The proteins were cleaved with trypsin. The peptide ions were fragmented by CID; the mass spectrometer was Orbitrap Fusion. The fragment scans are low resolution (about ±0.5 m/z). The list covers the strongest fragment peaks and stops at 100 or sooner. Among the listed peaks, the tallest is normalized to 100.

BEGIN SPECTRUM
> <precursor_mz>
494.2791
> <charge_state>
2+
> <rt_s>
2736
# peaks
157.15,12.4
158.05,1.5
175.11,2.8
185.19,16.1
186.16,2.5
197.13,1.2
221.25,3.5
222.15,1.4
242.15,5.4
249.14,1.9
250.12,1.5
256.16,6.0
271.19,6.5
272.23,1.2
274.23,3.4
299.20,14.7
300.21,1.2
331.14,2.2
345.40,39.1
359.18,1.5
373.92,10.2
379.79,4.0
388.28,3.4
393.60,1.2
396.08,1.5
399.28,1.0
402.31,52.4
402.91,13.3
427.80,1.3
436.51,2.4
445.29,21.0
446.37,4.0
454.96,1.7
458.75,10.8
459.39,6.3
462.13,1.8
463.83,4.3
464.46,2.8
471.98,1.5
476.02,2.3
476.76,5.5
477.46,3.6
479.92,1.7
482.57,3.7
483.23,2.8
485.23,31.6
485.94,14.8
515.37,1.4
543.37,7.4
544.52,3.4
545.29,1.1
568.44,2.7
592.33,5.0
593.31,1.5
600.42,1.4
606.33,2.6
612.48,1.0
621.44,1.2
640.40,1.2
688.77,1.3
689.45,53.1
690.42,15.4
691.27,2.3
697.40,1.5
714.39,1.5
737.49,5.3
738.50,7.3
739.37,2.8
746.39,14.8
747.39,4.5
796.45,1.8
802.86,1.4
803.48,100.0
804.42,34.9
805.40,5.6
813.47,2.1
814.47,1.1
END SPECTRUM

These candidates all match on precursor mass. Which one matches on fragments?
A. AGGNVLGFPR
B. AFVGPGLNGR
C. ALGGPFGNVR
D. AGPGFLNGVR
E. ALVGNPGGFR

C: ALGGPFGNVR. Matching b and y ions: 10 for A, 5 for B, 20 for C, 8 for D and 8 for E.

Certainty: 99%
Peak annotations: y_1 = 175.11, y_2 = 274.23, y_3 = 388.28, y_4 = 445.29, y_5 = 592.33, y_6 = 689.45, y_6++ = 345.40, y_7 = 746.39, y_7++ = 373.92, y_8 = 803.48, y_8++ = 402.31, y_9++ = 458.75, b_2 = 185.19, b_3 = 242.15, b_4 = 299.20, b_6 = 543.37, b_9 = 813.47, y_2-H2O = 256.16, a_4 = 271.19, a_2 or y_1-H2O = 157.15, precursor-H2O++ = 485.23, y_4 M+1 = 446.37, b_6 M+1 = 544.52, y_5 M+1 = 593.31, y_6 M+1 = 690.42, y_7 M+1 = 747.39, y_8 M+1 = 804.42, b_9 M+1 = 814.47